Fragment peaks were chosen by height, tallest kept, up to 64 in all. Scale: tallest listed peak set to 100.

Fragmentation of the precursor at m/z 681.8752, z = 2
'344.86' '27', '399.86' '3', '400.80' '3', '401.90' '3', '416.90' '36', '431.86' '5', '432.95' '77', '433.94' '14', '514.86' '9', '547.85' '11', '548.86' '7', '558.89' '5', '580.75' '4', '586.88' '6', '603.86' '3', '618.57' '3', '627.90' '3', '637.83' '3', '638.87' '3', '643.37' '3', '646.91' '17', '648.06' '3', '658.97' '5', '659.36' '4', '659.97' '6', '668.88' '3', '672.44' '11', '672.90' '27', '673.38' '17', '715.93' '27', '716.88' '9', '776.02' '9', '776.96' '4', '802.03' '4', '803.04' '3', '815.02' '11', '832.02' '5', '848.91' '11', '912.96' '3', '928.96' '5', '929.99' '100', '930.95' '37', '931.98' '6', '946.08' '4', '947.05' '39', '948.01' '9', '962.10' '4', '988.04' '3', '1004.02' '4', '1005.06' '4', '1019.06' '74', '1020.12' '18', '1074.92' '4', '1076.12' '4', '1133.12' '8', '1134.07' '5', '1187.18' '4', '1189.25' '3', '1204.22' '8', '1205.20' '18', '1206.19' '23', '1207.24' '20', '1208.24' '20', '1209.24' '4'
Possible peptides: {"(tmt)-GNWEVN(deam)GK(tmt)": "90%"}
Mods: a TMT 6/10/11-plex tag on the N-terminus, deamidation on N6 and a TMT 6/10/11-plex tag on K8; Theoretical neutral mass: 1361.7345 Da; Share of listed intensity explained: 44%; Observed mass: 1361.736 Da
Annotation: y2 = 432.95, y3 = 547.85, y4 = 646.91, y5 = 776.02, y6 = 962.10, b3 = 586.88, b4 = 715.93, b5 = 815.02, b6 = 929.99, b6-17 = 912.96, a3 = 558.89, precursor-18(2+) = 672.44, precursor-17(2+) = 673.38, y2 13C = 433.94, y4 13C = 648.06, b4 13C = 716.88, y5 13C = 776.96, b6 13C = 930.95

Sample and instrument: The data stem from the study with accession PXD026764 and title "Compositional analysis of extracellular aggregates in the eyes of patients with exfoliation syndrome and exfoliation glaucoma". Material from Homo sapiens was analysed. The sample: material: lens capsule; fraction: 21% acetonitrile elution step. Digested with trypsin. Peptides were fragmented with CID and the spectra were recorded on Orbitrap Fusion. Fragment tolerance: 0.5 m/z.